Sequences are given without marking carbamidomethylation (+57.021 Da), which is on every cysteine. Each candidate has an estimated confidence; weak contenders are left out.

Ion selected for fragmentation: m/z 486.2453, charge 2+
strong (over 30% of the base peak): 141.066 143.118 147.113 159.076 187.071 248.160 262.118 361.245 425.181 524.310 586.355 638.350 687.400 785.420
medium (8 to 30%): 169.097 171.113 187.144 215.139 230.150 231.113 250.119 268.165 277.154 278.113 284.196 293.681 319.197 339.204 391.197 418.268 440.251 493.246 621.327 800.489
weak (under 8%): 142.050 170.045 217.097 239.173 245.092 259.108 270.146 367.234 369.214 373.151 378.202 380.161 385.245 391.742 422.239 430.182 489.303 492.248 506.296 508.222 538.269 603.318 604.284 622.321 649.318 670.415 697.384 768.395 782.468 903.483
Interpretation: GEFNYLTK
Chance of being right: 99%
Monoisotopic mass: 970.4760 Da; Matched intensity: 60%; Protein: Small ribosomal subunit protein uS2 (rpsB, Q6MGY6); Residues: 124-131; Protein's organism: Bdellovibrio bacteriovorus; Residues whose order the peaks leave open: G1-E2
Identified fragments: y1 at 147.113 | y2 at 248.160 | y3 at 361.245 | y4 at 524.310 | y5 at 638.350 | y6 at 785.420 | b2 at 187.071 | y2-H2O at 230.150 | y4-H2O at 506.296 | y5-NH3 at 621.327 | y6-NH3 at 768.395 | a2 at 159.076 | int(LT-CO) at 187.144 | int(LT) at 215.139 | int(NY-CO) at 250.119 | int(FN) at 262.118 | int(YL) at 277.154 | int(NY) at 278.113 | int(YLT) at 378.202 | int(NYL) at 391.197 | int(FNY) at 425.181 | int(NYLT) at 492.248 | int(FNYL) at 538.269
Likely interfering peptide: GLLTPAVATK (2+, m/z 485.80): b2 at 171.113 | b3 at 284.196 | y3 at 319.197 | b4 at 385.245 | y4 at 418.268 | y5 at 489.303 | y6 at 586.355 | y7 at 687.400 | y8 at 800.489

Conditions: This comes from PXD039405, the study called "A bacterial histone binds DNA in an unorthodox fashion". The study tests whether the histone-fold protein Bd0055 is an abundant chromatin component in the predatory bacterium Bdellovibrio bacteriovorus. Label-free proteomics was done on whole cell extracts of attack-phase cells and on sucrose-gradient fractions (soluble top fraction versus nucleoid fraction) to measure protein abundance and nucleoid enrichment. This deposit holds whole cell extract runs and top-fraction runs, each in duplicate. Sample details: organism: Bdellovibrio bacteriovorus; material: cells; extract: whole cell extract; method: Q Exactive, HCD, 120 min gradient. The proteins had been digested by trypsin. Fragment ions were generated by HCD.